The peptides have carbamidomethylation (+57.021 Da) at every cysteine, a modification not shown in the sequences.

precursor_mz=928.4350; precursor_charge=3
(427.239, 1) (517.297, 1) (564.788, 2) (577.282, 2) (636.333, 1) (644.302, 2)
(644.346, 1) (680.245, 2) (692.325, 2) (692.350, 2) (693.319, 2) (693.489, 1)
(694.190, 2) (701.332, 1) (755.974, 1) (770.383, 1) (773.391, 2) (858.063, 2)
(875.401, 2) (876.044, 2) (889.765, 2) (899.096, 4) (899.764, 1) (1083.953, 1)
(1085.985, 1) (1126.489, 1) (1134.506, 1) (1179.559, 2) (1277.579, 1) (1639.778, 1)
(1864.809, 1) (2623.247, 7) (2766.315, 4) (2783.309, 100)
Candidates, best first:
1. LTGRGEQQQQQQQQQDEEQRQAAA | 60%
Measured neutral mass: 2782.283 Da
Annotation:
mz,ion
644.346,y6
773.391,y7
701.332,y12^2
1134.506,b19^2
2623.247,b22
692.325,y12-18^2
875.401,b15-17^2
2783.309,p

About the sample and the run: This sample is of Chlamydomonas reinhardtii origin. Sample conditions: material: purified mitochondria; extract: immunoprecipitation eluate. Digestion enzyme: trypsin. Instrument for these spectra: Q Exactive.